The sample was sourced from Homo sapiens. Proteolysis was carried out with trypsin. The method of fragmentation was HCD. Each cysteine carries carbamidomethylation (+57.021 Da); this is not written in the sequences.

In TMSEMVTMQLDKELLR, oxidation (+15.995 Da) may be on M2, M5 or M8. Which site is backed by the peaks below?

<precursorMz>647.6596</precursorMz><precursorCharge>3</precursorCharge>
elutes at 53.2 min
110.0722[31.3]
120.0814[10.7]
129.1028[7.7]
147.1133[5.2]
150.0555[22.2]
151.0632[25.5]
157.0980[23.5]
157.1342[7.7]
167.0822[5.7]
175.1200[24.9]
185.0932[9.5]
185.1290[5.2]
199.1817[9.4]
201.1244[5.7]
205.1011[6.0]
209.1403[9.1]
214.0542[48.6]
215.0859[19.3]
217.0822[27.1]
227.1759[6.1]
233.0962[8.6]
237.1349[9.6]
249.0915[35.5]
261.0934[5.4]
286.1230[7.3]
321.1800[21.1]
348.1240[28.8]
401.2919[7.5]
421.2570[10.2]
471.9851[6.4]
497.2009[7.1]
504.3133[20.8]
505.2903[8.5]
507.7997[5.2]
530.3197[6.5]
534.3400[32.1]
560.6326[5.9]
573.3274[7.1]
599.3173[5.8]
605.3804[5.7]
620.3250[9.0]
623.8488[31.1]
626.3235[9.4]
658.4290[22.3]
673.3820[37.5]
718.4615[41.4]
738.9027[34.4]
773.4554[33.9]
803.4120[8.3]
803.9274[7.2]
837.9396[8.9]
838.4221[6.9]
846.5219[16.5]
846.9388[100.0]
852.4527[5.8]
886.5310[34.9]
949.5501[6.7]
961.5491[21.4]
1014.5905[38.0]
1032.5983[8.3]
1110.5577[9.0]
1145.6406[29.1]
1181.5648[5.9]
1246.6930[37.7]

b2+ at 249.0915, y12++ at 738.9027 and y14++ at 846.9388: consistent with M2, not with M5. The assignment to M2 agrees with y11++ at 673.3820, y14++ at 846.9388 and y10+ at 1246.6930, while the assignment to M8 does not. M2 is the site: TM(+15.99)SEMVTMQLDKELLR.

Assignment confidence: 99%
Ions assigned:
- y1+, 175.1200
- y3+, 401.2919
- y5+, 658.4290
- y6+, 773.4554
- y7+, 886.5310
- y8+, 1014.5905
- y8++, 507.7997
- y9+, 1145.6406
- y9++, 573.3274
- y10+, 1246.6930
- y10++, 623.8488
- y11++, 673.3820
- y12++, 738.9027
- y14++, 846.9388
- b2+, 249.0915
- y14-H2O++, 837.9396
- y14-NH3++, 838.4221
- b2-CH4SO+, 185.0932
- p-CH4SO+++, 626.3235
- int. LL-CO, 199.1817
- int. VT, 201.1244
- int. TM-CO, 205.1011
- int. TM-H2O, 215.0859
- int. SE, 217.0822
- int. LL, 227.1759
- int. TM, 233.0962
- int. EM, 261.0934
- int. SEM, 348.1240